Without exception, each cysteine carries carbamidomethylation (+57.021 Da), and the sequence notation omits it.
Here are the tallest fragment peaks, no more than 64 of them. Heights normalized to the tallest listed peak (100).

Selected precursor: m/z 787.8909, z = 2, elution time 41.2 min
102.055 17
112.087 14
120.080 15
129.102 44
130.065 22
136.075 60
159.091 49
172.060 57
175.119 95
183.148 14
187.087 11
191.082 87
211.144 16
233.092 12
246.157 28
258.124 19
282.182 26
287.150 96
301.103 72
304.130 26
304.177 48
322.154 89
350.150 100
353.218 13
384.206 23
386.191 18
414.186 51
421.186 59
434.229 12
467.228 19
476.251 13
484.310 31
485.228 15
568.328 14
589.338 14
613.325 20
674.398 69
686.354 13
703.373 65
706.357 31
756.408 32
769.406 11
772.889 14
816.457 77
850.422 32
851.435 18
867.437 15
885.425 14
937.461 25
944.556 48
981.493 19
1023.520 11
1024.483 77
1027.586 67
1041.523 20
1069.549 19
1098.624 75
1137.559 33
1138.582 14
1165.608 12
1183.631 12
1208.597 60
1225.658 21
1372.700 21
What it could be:
- YWAISSPFRYER | 0.99
Modified residues: none
Calculated monoisotopic mass: 1573.7678 Da
Matched intensity: 38%
Backbone bonds with an ion: 7 of 11
Residues the ladder does not order: P7-R9, Y10-E11
Fragment annotation: 102.055 [imm E], 112.087 [imm R-NH3], 120.080 [imm F], 136.075 [imm Y], 159.091 [imm W], 175.119 [y1], 322.154 [a2], 350.150 [b2], 421.186 [b3], 434.229 [y6(2+)], 467.228 [y3], 613.325 [y10(2+)], 706.357 [y11(2+)], 850.422 [y6-NH3], 867.437 [y6], 937.461 [y7-NH3], 1023.520 [y8-H2O], 1024.483 [y8-NH3], 1041.523 [y8], 1137.559 [y9-NH3], 1208.597 [y10-NH3]

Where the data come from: Experimental condition: run type: standard. Precursors were fragmented using HCD. Sample: chemically synthesised peptides.